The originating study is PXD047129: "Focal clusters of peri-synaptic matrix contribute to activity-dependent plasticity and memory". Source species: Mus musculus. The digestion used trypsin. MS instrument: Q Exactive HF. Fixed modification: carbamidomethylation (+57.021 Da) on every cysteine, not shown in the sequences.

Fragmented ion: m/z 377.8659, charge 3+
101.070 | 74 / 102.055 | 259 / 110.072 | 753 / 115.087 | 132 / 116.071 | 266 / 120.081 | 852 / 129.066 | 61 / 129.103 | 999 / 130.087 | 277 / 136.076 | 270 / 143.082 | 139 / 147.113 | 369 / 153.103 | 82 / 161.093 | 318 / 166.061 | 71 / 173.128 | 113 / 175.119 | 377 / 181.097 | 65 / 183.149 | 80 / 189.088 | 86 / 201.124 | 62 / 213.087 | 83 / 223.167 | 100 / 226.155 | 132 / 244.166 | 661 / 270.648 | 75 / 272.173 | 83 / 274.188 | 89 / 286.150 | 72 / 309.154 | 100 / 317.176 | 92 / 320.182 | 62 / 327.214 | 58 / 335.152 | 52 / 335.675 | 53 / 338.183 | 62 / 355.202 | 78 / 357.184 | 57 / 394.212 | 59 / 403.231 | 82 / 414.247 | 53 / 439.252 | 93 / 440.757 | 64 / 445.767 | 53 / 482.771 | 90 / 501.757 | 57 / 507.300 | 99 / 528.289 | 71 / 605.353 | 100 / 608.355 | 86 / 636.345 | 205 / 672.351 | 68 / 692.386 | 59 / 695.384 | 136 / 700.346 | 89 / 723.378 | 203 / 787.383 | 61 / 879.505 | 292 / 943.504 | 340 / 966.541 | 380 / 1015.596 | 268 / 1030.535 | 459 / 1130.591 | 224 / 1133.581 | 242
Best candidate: TSGLRPM(+15.99)EPK
P(correct): 99%
Chemical formula: C47H82N14O16S; Monoisotopic mass: 1130.5754 Da; Bonds covered: 5 of 9; Protein match: Glycylpeptide N-tetradecanoyltransferase 2 (Nmt2, O70311); Protein positions: 368-377; Order not shown by the fragments: G3-R5, P6-E8
Identified fragments: {"y1": 147.113, "y2": 244.166, "y5 2+": 309.154, "y8": 943.504, "y9": 1030.535, "b2": 189.088, "y1-H2O": 129.103, "y1-NH3": 130.087, "y2-H2O": 226.155, "y3-H2O": 355.202, "y8-CH4SO": 879.505, "y9-CH4SO": 966.541, "b7-CH4SO": 695.384, "a2": 161.093, "int GLR": 327.214, "int SGLR": 414.247, "Imm-E": 102.055}